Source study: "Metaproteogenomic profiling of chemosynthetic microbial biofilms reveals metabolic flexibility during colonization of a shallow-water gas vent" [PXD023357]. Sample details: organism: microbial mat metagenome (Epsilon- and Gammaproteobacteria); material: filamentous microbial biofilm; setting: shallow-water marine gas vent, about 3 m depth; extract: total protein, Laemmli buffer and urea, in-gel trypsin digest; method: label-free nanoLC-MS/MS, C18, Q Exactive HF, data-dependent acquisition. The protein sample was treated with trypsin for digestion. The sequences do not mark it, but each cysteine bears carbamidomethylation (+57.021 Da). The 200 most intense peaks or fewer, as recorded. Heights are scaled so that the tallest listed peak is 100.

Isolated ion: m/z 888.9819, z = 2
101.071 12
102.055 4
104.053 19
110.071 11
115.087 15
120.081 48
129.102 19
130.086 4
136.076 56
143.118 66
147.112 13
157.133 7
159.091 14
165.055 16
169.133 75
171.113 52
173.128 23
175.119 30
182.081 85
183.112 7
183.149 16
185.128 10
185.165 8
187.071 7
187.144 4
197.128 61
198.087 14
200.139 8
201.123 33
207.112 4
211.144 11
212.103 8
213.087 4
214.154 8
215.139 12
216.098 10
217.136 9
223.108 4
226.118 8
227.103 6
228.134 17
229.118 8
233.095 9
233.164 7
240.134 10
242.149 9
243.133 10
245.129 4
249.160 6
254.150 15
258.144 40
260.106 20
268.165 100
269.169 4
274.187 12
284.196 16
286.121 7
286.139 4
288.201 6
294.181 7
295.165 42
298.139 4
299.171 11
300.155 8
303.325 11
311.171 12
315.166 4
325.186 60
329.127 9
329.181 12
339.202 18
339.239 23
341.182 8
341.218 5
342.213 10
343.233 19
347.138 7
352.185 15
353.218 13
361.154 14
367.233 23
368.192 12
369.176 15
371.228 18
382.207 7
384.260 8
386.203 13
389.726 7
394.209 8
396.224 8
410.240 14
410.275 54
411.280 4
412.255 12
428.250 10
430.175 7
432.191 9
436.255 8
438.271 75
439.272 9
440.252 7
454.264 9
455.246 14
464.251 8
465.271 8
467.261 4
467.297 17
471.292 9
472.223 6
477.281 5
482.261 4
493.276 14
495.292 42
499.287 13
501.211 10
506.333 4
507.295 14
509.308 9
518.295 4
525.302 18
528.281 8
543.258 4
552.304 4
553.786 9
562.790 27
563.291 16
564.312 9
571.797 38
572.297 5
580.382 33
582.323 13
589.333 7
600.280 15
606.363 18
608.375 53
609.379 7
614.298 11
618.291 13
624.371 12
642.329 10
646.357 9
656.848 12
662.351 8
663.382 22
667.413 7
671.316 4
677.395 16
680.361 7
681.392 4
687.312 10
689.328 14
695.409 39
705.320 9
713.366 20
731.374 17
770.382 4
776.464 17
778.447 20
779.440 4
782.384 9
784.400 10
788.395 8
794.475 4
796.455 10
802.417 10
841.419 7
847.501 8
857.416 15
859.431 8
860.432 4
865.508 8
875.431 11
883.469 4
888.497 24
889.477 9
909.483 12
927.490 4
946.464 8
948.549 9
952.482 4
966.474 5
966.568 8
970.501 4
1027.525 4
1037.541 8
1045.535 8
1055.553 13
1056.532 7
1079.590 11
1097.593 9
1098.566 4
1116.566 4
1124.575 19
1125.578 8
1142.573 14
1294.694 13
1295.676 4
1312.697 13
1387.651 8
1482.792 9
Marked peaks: 182.08 = y1, 295.17 = y2, 352.19 = y3, 465.27 = y4, 552.30 = y5, 680.36 = y6, 171.11 = b2, 268.17 = b3, 367.23 = b4, 438.27 = b5, 495.29 = b6, 608.38 = b7, 695.41 = b8, 794.48 = b9, 865.51 = b10, 966.57 = b11, 1097.59 = b12, 1312.70 = b14, 1482.79 = b16, 662.35 = y6-18, 477.28 = b6-18, 677.40 = b8-18, 776.46 = b9-18, 847.50 = b10-18, 948.55 = b11-18, 1079.59 = b12-18, 1295.68 = b14-17, 143.12 = a2, 339.24 = a4, 410.28 = a5, 467.30 = a6, 580.38 = a7, 667.41 = a8, 228.13 = int(VAG), 240.13 = int(GLS-18), 242.15 = int(AGL), 258.14 = int(GLS), 284.20 = int(LGL), 311.17 = int(QSL-18), 325.19 = int(PVAG), 329.13 = int(MQS-18), 329.18 = int(QSL), 341.22 = int(VAGL), 347.14 = int(MQS), 361.15 = int(TMQ), 371.23 = int(LSVA), 386.20 = int(QSLG), 432.19 = int(ATMQ), 525.30 = int(PVAGLS), 101.07 = immonium Q, 104.05 = immonium M, 136.08 = immonium Y, 269.17 = b3 isotope, 411.28 = a5 isotope, 439.27 = b5 isotope, 609.38 = b7 isotope
Match: GLPVAGLSVATMQSLGLY
Est. probability: 99%
Competing matches: none
Mods: none
Chemical formula: C80H133N19O24S
Precursor mass error: +0.1 ppm
Explained intensity: 43%
Backbone bonds with an ion: 16 of 17
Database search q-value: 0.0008
Stretches of unproven order: G1-L2